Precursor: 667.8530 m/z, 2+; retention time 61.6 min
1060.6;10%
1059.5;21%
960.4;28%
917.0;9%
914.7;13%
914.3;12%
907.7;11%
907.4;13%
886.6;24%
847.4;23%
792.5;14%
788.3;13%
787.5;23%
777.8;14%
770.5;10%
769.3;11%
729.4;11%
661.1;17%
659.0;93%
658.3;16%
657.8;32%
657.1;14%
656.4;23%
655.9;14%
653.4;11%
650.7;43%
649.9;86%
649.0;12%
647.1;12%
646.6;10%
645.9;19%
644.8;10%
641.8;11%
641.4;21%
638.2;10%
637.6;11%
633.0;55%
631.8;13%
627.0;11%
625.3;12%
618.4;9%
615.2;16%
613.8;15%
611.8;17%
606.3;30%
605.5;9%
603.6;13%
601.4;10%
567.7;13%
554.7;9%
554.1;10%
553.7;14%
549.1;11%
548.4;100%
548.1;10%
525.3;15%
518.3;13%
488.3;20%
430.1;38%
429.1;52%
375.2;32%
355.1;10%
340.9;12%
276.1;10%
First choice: (ac)-GSSFNAQILVEK (confidence 0.99)
Mods: acetylation on the N-terminus | Molecular formula: C59H95N15O20 | Theoretical neutral mass: 1333.6878 Da | Explained intensity: 25% | Backbone bonds with an ion: 7 of 11
What each peak is: prec-H2O^2 659.0, y3 375.2, b6 606.3, b9 960.4, b8 847.4, b10 1059.5, y4 488.3, y8 914.7, b5-NH3 518.3, y6 729.4, y2 276.1, b10 iso1 1060.6, y5 601.4, y11^2 618.4

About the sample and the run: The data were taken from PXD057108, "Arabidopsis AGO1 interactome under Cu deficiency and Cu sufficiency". Taxonomy: Arabidopsis thaliana. The study searches for proteins interacting with ARGONAUTE 1 (AGO1) in Arabidopsis seedlings grown under copper deficiency or copper sufficiency. Twin-Strep-tagged AGO1 complexes from independent transgenic lines were affinity purified and identified by tandem MS, with a TST-GFP line as a control for nonspecific binding. Recorded for this sample: strain: Col-0; material: seedlings; time: 12 days growth; extract: Strep-Tactin affinity purification of TST-AGO1 complexes. Peptides were produced with trypsin as the protease. Instrument used: Orbitrap Fusion. Fragmentation used: CID. Expect fragment mass errors of up to 0.5 m/z.